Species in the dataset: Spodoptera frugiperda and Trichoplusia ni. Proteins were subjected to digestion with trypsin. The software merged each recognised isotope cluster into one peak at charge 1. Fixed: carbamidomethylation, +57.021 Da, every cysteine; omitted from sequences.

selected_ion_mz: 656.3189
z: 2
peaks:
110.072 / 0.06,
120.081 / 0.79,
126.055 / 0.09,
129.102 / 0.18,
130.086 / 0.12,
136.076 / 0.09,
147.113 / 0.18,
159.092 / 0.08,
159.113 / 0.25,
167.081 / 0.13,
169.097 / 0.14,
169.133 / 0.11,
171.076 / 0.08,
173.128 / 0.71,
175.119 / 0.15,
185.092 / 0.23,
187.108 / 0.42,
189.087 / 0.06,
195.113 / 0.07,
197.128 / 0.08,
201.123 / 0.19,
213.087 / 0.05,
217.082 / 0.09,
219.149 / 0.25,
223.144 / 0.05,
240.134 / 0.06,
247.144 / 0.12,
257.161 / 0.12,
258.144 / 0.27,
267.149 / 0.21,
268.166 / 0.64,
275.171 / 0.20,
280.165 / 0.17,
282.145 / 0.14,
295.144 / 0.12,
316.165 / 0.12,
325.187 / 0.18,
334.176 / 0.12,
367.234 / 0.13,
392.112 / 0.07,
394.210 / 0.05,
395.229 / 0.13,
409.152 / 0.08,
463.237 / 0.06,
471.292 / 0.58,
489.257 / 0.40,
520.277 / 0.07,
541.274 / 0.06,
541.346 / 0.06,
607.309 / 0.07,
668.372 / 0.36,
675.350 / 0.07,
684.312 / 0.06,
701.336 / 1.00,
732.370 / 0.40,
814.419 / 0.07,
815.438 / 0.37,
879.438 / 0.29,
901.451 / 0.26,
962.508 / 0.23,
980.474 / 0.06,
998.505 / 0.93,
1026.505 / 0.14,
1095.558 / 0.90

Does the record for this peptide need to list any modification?
No.

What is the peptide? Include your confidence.
TDPPSIPDWQR [secure]

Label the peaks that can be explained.
159.09 is imm(W), 175.12 is y1, 189.09 is a2, 217.08 is b2, 282.15 is PPS internal, 395.23 is PPSI internal, 489.26 is y3, 607.31 is PPSIPD internal, 684.31 is y5-NH3, 701.34 is y5, 814.42 is y6, 901.45 is y7, 998.51 is y8, 1095.56 is y9